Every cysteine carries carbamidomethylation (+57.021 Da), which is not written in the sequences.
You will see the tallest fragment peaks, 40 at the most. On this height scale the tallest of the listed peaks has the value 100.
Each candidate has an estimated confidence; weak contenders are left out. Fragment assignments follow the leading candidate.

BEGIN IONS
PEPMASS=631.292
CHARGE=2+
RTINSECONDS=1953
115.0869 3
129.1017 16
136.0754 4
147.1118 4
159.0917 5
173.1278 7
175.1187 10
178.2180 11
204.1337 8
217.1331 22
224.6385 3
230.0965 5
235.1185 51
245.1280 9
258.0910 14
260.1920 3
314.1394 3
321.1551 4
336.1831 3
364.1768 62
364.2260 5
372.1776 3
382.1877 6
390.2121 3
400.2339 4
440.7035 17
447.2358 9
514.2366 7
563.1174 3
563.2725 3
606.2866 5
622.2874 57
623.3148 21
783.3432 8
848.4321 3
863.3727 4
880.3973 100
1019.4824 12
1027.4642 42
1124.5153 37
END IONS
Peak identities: imm. Y (136.0754); y1 (175.1187); internal PF-CO (217.1331); internal PC-CO (230.0965); b2 (235.1185); internal PF (245.1280); internal PC (258.0910); y2-NH3 (321.1551); b3-H2O (364.1768); b3 (382.1877); y7^2 (440.7035); y8^2 (514.2366); y5-NH3 (606.2866); precursor-H2O^2 (622.2874); y5 (623.3148); y6 (783.3432); y7-NH3 (863.3727); y7 (880.3973); y8 (1027.4642); y9 (1124.5153)
Potential peptides:
* HPFPCPTSYR (prob. 0.99)
Mods: only the fixed ones; Theoretical neutral mass: 1260.5710 Da; Matched intensity: 81%; Backbone bonds with an ion: 6 of 9; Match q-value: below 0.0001; Protein match: NADPH--cytochrome P450 reductase (POR, P16435); Position in protein: 359-368; Species: Homo sapiens; Precursor neutral mass: 1260.569 Da; Residues the ladder does not order: P6-Y9

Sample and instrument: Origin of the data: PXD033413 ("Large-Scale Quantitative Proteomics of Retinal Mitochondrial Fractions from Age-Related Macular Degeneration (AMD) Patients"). Sample origin: Homo sapiens. Experimental condition: material: retinal pigment epithelium, organelle-enriched fraction; clinical group: no AMD (Minnesota Grading System stage 1). Cleavage enzyme: trypsin. The measurements were made on Orbitrap Fusion Lumos.